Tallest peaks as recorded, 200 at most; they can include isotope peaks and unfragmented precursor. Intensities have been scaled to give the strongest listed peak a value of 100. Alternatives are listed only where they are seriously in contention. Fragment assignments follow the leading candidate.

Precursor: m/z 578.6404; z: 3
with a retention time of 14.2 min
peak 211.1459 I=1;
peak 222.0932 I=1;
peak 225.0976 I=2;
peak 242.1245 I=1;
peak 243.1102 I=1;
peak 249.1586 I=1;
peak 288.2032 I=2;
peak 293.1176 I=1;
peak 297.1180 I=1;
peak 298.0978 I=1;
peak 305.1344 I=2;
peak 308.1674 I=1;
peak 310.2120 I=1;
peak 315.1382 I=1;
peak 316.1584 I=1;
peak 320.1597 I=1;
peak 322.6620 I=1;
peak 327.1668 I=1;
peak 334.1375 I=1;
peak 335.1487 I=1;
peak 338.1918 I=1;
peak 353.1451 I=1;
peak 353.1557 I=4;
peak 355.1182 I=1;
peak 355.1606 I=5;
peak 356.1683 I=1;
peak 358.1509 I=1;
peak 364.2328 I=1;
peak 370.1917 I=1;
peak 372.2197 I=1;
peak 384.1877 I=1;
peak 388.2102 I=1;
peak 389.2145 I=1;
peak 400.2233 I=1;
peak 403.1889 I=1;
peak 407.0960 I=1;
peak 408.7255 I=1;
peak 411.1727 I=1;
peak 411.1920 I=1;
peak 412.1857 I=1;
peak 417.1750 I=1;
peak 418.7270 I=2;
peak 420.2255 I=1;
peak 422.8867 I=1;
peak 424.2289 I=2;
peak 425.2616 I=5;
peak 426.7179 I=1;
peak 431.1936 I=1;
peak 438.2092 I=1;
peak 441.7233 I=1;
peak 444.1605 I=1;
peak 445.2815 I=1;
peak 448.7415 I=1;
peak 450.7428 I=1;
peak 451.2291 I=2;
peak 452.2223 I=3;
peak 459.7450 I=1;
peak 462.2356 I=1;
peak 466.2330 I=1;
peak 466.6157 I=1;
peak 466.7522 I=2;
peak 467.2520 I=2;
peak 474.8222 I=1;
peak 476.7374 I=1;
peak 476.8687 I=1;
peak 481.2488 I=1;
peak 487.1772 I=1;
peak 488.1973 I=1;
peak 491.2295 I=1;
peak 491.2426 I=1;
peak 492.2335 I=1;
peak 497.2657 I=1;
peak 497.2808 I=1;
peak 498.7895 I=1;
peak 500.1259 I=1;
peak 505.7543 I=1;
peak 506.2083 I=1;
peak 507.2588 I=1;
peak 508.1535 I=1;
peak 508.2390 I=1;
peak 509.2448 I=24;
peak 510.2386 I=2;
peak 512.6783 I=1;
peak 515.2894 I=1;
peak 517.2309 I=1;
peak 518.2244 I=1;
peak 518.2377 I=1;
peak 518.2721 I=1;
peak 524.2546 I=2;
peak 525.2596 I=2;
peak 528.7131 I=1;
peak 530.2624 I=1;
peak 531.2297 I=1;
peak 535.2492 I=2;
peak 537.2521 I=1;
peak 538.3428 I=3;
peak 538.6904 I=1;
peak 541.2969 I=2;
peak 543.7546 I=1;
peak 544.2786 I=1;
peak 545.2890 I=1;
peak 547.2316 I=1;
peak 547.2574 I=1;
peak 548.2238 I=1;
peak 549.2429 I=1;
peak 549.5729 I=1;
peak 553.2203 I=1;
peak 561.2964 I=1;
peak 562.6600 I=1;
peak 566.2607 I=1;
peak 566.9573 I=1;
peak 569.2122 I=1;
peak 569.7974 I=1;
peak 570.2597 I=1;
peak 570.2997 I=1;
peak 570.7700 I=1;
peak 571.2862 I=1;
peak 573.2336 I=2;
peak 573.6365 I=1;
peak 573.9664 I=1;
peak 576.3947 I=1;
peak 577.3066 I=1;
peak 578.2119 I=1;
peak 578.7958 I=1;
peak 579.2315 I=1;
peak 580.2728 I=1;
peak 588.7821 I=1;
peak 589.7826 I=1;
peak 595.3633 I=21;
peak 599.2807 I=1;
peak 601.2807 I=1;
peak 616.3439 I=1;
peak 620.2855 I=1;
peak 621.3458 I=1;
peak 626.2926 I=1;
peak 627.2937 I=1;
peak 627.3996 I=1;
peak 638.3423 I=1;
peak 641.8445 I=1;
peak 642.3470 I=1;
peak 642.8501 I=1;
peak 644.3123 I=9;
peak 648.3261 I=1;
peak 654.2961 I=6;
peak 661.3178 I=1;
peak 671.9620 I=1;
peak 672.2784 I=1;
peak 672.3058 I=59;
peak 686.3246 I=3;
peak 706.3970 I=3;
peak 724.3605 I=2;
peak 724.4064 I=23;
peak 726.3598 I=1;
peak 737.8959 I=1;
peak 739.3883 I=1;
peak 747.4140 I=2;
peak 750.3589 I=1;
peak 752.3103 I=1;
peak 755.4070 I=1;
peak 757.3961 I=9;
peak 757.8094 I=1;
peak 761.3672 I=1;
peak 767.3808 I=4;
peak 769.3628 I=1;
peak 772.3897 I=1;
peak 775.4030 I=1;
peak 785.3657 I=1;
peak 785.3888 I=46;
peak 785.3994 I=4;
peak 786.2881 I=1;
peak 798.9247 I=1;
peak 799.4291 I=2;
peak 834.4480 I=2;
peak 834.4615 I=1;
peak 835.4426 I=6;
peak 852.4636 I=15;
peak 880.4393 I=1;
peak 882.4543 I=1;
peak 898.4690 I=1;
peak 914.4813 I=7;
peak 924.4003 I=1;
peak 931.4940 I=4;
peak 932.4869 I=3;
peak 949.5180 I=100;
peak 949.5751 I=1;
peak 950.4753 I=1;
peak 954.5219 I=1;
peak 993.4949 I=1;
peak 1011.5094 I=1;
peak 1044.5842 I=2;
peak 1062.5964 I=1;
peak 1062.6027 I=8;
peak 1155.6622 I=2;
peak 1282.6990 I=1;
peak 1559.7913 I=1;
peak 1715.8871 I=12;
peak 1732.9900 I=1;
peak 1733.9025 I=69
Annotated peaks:
288.2032: y2+ +IR
425.2616: y3+ +H
538.3428: y4+ +I
595.3633: y5+ +G
724.4064: y6+ +E
852.4636: y7+ +Q
949.5180: y8+ +P
1062.6027: y9+ +L
1282.6990: y11+ +GY
641.8445: y11++
755.4070: y13++ +QV
798.9247: y14++ +S
225.0976: b2+ +HS
353.1557: b3+ +Q
452.2223: b4+ +V
509.2448: b5+ +G
672.3058: b6+ +Y
785.3888: b7+ +L
882.4543: b8+ +P
441.7233: b8++
505.7543: b9++ +Q
1559.7913: b14+
706.3970: y6-H2O+
834.4480: y7-H2O+
835.4426: y7-NH3+
466.7522: y8-NH3++
1044.5842: y9-H2O+
335.1487: b3-H2O+
491.2295: b5-H2O+
654.2961: b6-H2O+
767.3808: b7-H2O+
424.2289: a4+
481.2488: a5+
644.3123: a6+
757.3961: a7+
1733.9025: precursor+
320.1597: internal VGY
355.1606: internal PQE
364.2328: internal IHI
467.2520: y8-NH3++ iso1
642.3470: y11++ iso1
642.8501: y11++ iso2
799.4291: y14++ iso1
Peptide call: HSQVGYLPQEGIHIR, secure
Formula: C77H120N24O22; Calculated mass: 1732.9009 Da; Share of listed intensity explained: 76%; Bond coverage: 14 of 14; Protein match: ABC transporter related (Amuc_1027, B2UQW8); Species: Akkermansia muciniphila; Stretches of unproven order: none

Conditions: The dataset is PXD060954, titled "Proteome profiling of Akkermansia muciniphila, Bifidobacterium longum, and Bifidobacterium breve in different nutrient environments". Taxon: Akkermansia muciniphila ATCC BAA-835. Digestion enzyme: trypsin. Spectra from timsTOF Pro.